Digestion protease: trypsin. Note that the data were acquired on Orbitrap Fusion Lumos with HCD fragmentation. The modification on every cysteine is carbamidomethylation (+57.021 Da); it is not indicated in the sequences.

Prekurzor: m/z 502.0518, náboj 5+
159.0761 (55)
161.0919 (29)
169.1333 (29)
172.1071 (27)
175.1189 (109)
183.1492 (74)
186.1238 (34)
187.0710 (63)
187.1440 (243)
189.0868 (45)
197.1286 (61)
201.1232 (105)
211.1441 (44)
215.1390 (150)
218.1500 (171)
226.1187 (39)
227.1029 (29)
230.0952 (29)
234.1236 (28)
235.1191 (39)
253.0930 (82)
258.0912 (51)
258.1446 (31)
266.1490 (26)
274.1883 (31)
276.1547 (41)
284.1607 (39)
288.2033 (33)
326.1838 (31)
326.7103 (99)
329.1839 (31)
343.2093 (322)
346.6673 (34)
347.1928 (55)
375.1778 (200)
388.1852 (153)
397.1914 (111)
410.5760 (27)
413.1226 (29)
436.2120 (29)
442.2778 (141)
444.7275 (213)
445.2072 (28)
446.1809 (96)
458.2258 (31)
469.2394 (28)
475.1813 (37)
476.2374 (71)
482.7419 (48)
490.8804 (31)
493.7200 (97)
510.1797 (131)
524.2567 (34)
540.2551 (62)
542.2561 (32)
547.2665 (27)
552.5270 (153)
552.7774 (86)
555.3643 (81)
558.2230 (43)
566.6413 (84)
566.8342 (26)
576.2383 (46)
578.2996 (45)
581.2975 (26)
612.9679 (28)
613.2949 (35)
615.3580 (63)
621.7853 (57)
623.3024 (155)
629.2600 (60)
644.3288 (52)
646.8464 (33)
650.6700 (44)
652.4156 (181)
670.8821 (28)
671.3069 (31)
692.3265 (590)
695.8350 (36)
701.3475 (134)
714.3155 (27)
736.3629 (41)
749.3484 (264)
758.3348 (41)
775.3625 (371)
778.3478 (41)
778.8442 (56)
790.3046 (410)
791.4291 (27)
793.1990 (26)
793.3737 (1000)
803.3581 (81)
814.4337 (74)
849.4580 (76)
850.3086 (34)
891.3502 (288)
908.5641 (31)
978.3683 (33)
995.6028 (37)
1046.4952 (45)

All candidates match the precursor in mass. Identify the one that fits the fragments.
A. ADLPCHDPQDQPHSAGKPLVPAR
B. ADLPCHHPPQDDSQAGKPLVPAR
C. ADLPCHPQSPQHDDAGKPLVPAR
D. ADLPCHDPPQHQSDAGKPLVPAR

A fits best. b and y ion matches: 17 for A, 13 for B, 12 for C and 14 for D.

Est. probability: 99%
Labelled peaks: 175.1189 y(1) | 343.2093 y(3) | 172.1071 y(3)^2 | 442.2778 y(4) | 555.3643 y(5) | 652.4156 y(6) | 326.7103 y(6)^2 | 908.5641 y(9) | 995.6028 y(10) | 566.8342 y(11)^2 | 615.3580 y(12)^2 | 410.5760 y(12)^3 | 849.4580 y(16)^2 | 566.6413 y(16)^3 | 650.6700 y(18)^3 | 736.3629 y(20)^3 | 187.0710 b(2) | 326.1838 y(3)-17 | 670.8821 y(13)-17^2 | 159.0761 a(2)